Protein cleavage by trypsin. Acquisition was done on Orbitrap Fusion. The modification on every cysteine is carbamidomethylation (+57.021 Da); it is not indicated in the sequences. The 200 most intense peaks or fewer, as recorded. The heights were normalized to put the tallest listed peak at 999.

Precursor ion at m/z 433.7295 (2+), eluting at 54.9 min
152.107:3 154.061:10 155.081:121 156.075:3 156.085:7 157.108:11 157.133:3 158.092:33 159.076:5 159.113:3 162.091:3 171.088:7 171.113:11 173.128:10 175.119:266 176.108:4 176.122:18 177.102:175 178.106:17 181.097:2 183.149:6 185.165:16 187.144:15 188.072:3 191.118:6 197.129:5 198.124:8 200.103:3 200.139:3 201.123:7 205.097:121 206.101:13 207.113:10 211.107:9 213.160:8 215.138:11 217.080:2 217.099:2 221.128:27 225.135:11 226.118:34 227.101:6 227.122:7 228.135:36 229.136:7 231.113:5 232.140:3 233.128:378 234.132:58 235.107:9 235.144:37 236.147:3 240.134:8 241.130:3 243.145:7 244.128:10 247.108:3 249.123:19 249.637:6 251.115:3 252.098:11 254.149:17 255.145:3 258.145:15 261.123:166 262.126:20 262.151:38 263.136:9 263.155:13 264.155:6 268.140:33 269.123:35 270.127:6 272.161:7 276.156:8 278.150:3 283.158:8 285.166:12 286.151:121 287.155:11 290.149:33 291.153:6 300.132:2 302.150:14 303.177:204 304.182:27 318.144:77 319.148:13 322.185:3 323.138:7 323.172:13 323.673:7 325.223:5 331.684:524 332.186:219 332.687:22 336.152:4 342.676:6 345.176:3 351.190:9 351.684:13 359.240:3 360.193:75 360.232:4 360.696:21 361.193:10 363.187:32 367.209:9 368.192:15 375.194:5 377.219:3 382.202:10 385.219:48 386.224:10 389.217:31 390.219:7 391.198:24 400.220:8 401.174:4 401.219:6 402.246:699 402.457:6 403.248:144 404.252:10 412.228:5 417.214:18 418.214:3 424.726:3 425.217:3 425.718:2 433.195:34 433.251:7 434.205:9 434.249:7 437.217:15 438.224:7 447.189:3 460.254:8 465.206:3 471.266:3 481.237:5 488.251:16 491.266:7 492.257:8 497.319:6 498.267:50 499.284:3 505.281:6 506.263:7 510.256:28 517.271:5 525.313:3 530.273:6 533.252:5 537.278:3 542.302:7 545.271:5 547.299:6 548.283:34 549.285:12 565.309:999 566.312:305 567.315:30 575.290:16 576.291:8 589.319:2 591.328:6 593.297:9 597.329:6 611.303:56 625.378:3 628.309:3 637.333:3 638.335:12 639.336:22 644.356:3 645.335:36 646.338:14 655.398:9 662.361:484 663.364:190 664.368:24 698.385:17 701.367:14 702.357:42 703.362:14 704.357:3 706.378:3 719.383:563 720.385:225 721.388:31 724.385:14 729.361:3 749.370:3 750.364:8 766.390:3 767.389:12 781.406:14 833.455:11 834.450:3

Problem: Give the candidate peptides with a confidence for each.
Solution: {"FGPYVQR": "near certain"}

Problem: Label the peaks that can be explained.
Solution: {"155.081": "int. GP", "156.085": "int. GP isotope", "157.108": "y1-H2O", "158.092": "y1-NH3", "175.119": "y1", "176.122": "y1 isotope", "177.102": "a2", "178.106": "a2 isotope", "200.139": "int. VQ-CO", "205.097": "b2", "206.101": "b2 isotope", "228.135": "int. VQ", "229.136": "int. VQ isotope", "233.128": "int. PY-CO", "234.132": "int. PY-CO isotope", "235.144": "int. YV-CO", "236.147": "int. YV-CO isotope", "261.123": "int. PY", "262.126": "int. PY isotope", "263.136": "int. YV", "283.158": "y4²⁺", "285.166": "y2-H2O", "286.151": "y2-NH3", "287.155": "y2-NH3 isotope", "302.150": "b3", "303.177": "y2", "304.182": "y2 isotope", "318.144": "int. GPY", "319.148": "int. GPY isotope", "323.172": "y5-NH3²⁺", "323.673": "y5-NH3²⁺ isotope", "331.684": "y5²⁺", "332.186": "y5²⁺ isotope", "332.687": "y5²⁺ 2nd isotope", "351.684": "y6-NH3²⁺", "360.193": "y6²⁺", "360.696": "y6²⁺ isotope", "385.219": "y3-NH3", "386.224": "y3-NH3 isotope", "391.198": "int. YVQ", "402.246": "y3", "403.248": "y3 isotope", "404.252": "y3 2nd isotope", "417.214": "int. GPYV", "418.214": "int. GPYV isotope", "424.726": "precursor-H2O²⁺", "425.217": "precursor-NH3²⁺", "425.718": "precursor-NH3²⁺ isotope", "488.251": "int. PYVQ", "547.299": "y4-H2O", "548.283": "y4-NH3", "549.285": "y4-NH3 isotope", "565.309": "y4", "566.312": "y4 isotope", "567.315": "y4 2nd isotope", "645.335": "y5-NH3", "646.338": "y5-NH3 isotope", "662.361": "y5", "663.364": "y5 isotope", "664.368": "y5 2nd isotope", "702.357": "y6-NH3", "703.362": "y6-NH3 isotope", "719.383": "y6", "720.385": "y6 isotope", "721.388": "y6 2nd isotope"}

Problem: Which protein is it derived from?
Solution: DNA topoisomerase 1 (topA, Q5LNX4, Ruegeria pomeroyi), residues 687 to 693.

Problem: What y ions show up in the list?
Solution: y1, y2, y3, y4, y5 and y6.

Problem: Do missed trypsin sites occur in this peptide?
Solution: No site was missed.